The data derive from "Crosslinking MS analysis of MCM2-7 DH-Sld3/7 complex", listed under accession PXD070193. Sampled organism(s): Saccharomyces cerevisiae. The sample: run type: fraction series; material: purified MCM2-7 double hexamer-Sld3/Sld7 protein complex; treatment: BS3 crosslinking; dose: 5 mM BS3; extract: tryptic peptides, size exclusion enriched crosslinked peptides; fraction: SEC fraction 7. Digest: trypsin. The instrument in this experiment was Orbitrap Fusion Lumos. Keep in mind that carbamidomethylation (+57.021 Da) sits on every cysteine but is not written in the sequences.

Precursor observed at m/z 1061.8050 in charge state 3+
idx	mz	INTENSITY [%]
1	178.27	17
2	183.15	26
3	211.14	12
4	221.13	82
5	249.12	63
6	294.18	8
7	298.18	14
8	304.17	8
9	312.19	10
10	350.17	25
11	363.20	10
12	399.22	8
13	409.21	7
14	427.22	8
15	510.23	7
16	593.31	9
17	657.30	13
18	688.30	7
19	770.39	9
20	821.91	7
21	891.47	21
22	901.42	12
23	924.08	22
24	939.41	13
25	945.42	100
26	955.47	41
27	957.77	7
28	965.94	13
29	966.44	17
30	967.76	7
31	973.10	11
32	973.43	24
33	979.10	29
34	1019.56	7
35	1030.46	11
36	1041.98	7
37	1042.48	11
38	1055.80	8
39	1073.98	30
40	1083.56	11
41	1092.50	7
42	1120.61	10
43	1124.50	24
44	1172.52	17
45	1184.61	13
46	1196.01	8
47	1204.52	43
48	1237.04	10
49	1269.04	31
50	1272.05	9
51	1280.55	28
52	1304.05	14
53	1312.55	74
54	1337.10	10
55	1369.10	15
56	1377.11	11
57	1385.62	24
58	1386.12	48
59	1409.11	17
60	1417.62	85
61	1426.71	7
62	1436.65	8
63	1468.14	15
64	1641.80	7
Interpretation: TFTPLSECTSEECSQNQTKGQLFM(ox)STR [99%]
Formula: C130H207N37O50S3; Precursor mass error: -0.7 ppm; Intensity explained: 88%; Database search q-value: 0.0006; Species: Saccharomyces cerevisiae; Residues whose order the peaks leave open: T1-F2, C8-T9, S14-Q15, N16-Q17, G20-Q21, S25-R27
Peak assignments:
ion	m/z
internal PL-CO	183.15
internal PL	211.14
a2	221.13
b2	249.12
internal TPL-H2O	294.18
internal PLS	298.18
internal TPL	312.19
b3	350.17
y3	363.20
internal TPLS	399.22
internal PLSE	427.22
y4	510.23
y5-CH4SO	593.31
y5	657.30
internal PLSECT	688.30
y6	770.39
y8-CH4SO	891.47
y15(2+)	901.42
y24(3+)	945.42
y8	955.47
y16(2+)	965.94
y16(2+) M+1	966.44
y25(3+)	979.10
y9-CH4SO	1019.56
y17(2+)	1030.46
y18-CH4SO(2+)	1041.98
y18-CH4SO(2+) M+1	1042.48
precursor-H2O(3+)	1055.80
y18(2+)	1073.98
y9	1083.56
y10-CH4SO	1120.61
b10	1124.50
y20-CH4SO(2+)	1172.52
y10	1184.61
y20-NH3(2+)	1196.01
y20(2+)	1204.52
y21-CH4SO(2+)	1237.04
y21(2+)	1269.04
y22-CH4SO(2+)	1280.55
y22-NH3(2+)	1304.05
y22(2+)	1312.55
y23-CH4SO(2+)	1337.10
y23(2+)	1369.10
y24-CH4SO(2+)	1385.62
y24-CH4SO(2+) M+1	1386.12
y24-NH3(2+)	1409.11
y24(2+)	1417.62
y12	1426.71
y25(2+)	1468.14
y14	1641.80